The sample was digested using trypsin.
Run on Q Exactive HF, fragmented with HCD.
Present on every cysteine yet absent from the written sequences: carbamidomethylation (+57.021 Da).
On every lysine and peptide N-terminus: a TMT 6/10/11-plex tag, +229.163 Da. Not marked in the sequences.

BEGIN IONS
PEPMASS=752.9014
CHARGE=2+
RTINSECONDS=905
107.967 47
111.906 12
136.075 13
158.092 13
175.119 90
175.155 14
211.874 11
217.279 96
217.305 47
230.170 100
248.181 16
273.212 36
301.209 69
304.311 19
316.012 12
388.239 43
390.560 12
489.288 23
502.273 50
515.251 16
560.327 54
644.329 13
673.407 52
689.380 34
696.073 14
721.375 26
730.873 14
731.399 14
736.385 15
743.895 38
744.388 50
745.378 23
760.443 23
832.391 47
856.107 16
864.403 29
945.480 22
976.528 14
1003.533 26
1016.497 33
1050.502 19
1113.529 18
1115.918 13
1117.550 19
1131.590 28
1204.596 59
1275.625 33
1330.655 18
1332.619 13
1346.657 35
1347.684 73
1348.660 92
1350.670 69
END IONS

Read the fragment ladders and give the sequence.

From precursor m/z 752.9014 and charge 2+, the neutral mass comes to 1503.788 Da.

y ions read from the C-terminal end; the starting point is water plus a proton (19.018):
y1 175.119: +156.101 = R
y? 502.273: +327.154 = a stretch that the mass alone does not identify
y? 832.391: +330.118 = a stretch that the mass alone does not identify
y? 945.480: +113.089 = L/I
y? 1117.550: +172.070 = tentatively A + T, order unknown
y? 1204.596: +87.046 = S
From: last y ion; to: whole peptide (MH+); difference: 300.20 = A with the terminal +229.16

The b-ion series, read from the N-terminus, with a start of 1.007 (one proton):
b1 301.209: +300.202 = A with the terminal +229.16
b2 388.239: +87.030 = S
b3 489.288: +101.049 = T
b4 560.327: +71.039 = A
b5 673.407: +113.080 = L/I
b6 760.443: +87.036 = S
b8 1003.533: +243.090 = tentatively D + Q, or E + N, or G + W, order unknown
b9 1131.590: +128.057 = Q
Beyond the last b ion, up to the whole peptide (MH+, less water): 355.19 = a stretch that the mass alone does not identify

Given the precursor mass, the b ion at 1131.590 and the y ion at 175.119 break bonds that are 199.09 apart: tentatively A + Q, order unknown

Together the steps give ASTALS[gap 243.090]Q[gap 199.09]R, with each open stretch written as its mass. Each L may be isoleucine.

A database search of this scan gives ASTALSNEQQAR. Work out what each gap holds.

Gap 243.090 -> NE (243.086)
Gap 199.09 -> QA (199.096)
Whole peptide: calculated 1503.784 Da, measured 1503.788.

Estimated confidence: near certain, 99%
Fragment matches:
230.17	whole tag
175.12	y1
301.21	b1
1204.60	y11
560.33	b4
673.41	b5
502.27	y4
744.39	parent-17^2
832.39	y7
388.24	b2
743.90	parent-18^2
273.21	a1
1016.50	y9
1131.59	b9
1003.53	b8
489.29	b3
760.44	b6
945.48	y8
1117.55	y10
158.09	y1-17